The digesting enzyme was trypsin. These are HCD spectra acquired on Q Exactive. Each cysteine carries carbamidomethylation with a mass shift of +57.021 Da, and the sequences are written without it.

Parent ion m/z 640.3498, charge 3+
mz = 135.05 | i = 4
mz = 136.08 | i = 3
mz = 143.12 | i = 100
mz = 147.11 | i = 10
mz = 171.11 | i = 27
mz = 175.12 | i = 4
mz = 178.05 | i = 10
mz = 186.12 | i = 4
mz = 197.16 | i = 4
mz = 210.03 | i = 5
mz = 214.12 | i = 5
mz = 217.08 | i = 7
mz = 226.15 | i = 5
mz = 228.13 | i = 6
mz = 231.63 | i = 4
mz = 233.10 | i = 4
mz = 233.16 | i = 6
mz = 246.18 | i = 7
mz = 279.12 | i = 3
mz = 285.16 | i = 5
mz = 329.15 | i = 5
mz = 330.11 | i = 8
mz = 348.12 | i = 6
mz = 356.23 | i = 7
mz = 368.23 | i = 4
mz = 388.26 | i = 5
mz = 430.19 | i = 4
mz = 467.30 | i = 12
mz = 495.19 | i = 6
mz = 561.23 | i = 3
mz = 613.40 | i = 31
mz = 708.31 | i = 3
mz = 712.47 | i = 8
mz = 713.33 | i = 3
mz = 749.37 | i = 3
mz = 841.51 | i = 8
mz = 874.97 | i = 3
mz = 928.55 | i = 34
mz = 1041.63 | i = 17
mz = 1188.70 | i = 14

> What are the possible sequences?
GLGGVDTMFISEVPKAAVK [high]

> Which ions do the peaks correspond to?
143.12 a2+
928.55 y9+
613.40 y6+
171.11 b2+
1041.63 y10+
1188.70 y11+
467.30 int PKAAV
147.11 y1+
330.11 int DTM-H2O
841.51 y8+
712.47 y7+
217.08 int DT
246.18 y2+
348.12 int DTM
228.13 b3+
495.19 int DTMF
329.15 int GGVD
214.12 int GGV
226.15 int PK
285.16 b4+
388.26 y4+
368.23 int PKAA
233.10 int TM
713.33 b8-H2O+
279.12 int MF
874.97 y17++

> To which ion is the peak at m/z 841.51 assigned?
m/z 841.51 is labelled y8+, which refers to the last 8 residues (EVPKAAVK), charge 1+.

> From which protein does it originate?
Quinone oxidoreductase-like protein (LtaPh_2311500, A0A640KGB7, Leishmania tarentolae), residues 9 to 27.

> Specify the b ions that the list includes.
b2, b3 and b4.

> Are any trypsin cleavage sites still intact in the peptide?
No cut occurred after K15, so the count is 1.